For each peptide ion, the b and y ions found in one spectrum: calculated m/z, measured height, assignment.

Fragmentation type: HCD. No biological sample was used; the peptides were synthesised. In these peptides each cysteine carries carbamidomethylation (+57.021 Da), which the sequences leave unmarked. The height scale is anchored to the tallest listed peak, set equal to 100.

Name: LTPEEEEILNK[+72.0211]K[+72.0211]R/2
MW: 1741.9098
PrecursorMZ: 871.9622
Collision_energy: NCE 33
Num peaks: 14
175.1190 54 y1
215.1390 17 b2
375.2350 26 y2
575.3511 21 y3
689.3940 79 y4
699.3196 10 b6
764.8963 39 y11²⁺
802.4781 100 y5
915.5622 62 y6
1044.6047 54 y7
1173.6473 47 y8
1302.6899 68 y9
1431.7325 30 y10
1528.7853 42 y11

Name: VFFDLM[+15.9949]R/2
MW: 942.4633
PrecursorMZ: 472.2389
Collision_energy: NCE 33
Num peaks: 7
175.1190 71 y1
247.1441 38 b2
322.1544 11 y2
435.2384 34 y3
550.2654 54 y4
697.3338 100 y5
844.4022 30 y6

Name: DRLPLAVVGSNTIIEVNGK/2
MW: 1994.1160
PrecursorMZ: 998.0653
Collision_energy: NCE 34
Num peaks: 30
147.1128 28 y1
204.1343 66 y2
272.1353 16 b2
318.1772 100 y3
385.2194 12 b3
417.2456 68 y4
461.2794 8 b9²⁺
546.2882 52 y5
595.3562 21 b5
612.3408 62 b12²⁺
659.3723 34 y6
666.3933 17 b6
765.4617 58 b7
772.4564 6 y7
789.9461 5 b15²⁺
864.5302 55 b8
873.5040 7 y8
921.5516 19 b9
940.5518 20 y18²⁺
1008.5837 18 b10
1122.6266 21 b11
1131.6005 16 y11
1223.6743 57 b12
1230.6688 12 y12
1329.7373 6 y13
1336.7583 67 b13
1449.8424 45 b14
1578.8850 97 b15
1677.9534 31 b16
1791.9963 18 b17

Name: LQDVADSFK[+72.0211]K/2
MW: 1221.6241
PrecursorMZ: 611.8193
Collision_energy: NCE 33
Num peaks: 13
147.1128 11 y1
242.1499 43 b2
347.2289 42 y2
357.1768 41 b3
456.2453 11 b4
494.2973 14 y3
555.2773 1 y9²⁺
581.3293 34 y4
696.3563 28 y5
767.3934 60 y6
866.4618 30 y7
981.4888 100 y8
1109.5474 6 y9

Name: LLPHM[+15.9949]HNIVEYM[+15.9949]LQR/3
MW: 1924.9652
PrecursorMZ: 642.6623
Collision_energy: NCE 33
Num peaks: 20
175.1190 71 y1
227.1754 56 b2
303.1775 17 y2
363.6838 10 y5²⁺
416.2616 29 y3
430.2158 70 b7²⁺
486.7578 21 b8²⁺
563.2970 20 y4
682.3450 15 b11²⁺
726.3604 52 y5
733.3500 10 y11²⁺
801.8794 8 y12²⁺
850.4058 36 y13²⁺
855.4029 100 y6
859.4243 15 b7
954.4713 98 y7
972.5084 8 b8
1067.5554 15 y8
1181.5983 13 y9
1318.6572 21 y10

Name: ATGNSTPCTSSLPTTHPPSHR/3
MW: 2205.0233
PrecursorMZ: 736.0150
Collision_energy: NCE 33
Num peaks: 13
173.0921 18 b2
175.1190 21 y1
344.1565 13 b4
496.2627 9 y4
515.2649 11 y9²⁺
593.3154 100 y5
658.8389 20 y12²⁺
730.3743 14 y6
831.4220 9 y7
837.9045 83 y15²⁺
888.4283 20 y16²⁺
931.9443 10 y17²⁺
1029.5225 74 y9